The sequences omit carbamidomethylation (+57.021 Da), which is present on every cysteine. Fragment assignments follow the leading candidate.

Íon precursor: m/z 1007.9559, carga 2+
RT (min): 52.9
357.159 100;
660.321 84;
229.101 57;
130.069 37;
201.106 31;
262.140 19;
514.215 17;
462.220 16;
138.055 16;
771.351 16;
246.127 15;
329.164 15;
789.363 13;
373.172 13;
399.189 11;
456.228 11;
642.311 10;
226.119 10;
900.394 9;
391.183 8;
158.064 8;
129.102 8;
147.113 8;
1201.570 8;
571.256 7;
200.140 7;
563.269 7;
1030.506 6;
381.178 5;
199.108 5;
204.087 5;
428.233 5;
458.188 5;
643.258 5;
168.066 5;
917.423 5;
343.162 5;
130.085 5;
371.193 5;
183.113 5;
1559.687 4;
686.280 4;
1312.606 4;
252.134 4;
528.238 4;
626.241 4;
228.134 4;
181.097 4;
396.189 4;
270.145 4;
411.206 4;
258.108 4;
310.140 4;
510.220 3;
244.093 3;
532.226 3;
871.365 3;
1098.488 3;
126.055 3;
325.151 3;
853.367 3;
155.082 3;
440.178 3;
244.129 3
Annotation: 147.113 -> y1 | 262.140 -> y2 | 391.183 -> y3 | 462.220 -> y4 | 563.269 -> y5 | 660.321 -> y6 | 789.363 -> y7 | 917.423 -> y8 | 1030.506 -> y9 | 1201.570 -> y11 | 1559.687 -> y14 | 158.064 -> b1 | 229.101 -> b2 | 357.159 -> b3 | 456.228 -> b4 | 571.256 -> b5 | 686.280 -> b6 | 871.365 -> b8 | 1098.488 -> b10 | 129.102 -> y1-18 | 130.085 -> y1-17 | 244.129 -> y2-18 | 373.172 -> y3-18 | 642.311 -> y6-18 | 771.351 -> y7-18 | 900.394 -> y8-17 | 1312.606 -> y12-17 | 130.069 -> a1 | 201.106 -> a2 | 329.164 -> a3 | 428.233 -> a4 | 181.097 -> int. PT-18 | 199.108 -> int. PT | 200.140 -> int. QV-28 | 228.134 -> int. QV | 244.093 -> int. DQ | 252.134 -> int. PTA-18 | 258.108 -> int. QE | 270.145 -> int. PTA | 343.162 -> int. QVD | 371.193 -> int. LQE | 399.189 -> int. EPTA | 458.188 -> int. QVDD | 514.215 -> int. PTAED
Proposed peptide: (+26.02)-MAQVDDQGNLQEPTAEDK
Match confidence: fairly confident
Alternative assignments: none
Mods: an acetaldehyde adduct on the N-terminus
Explained intensity: 85%
Cleavages seen: 17 of 17
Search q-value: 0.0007
From protein: Flagellar filament outer layer protein (flaA, Q73M00)
Measured neutral mass: 2013.897 Da

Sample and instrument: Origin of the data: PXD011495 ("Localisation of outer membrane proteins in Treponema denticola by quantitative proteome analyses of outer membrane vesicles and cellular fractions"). Source organism: Treponema denticola ATCC 35405. The peptides come from proteins digested with trypsin. The instrument in this experiment was Q Exactive; ions were fragmented by HCD.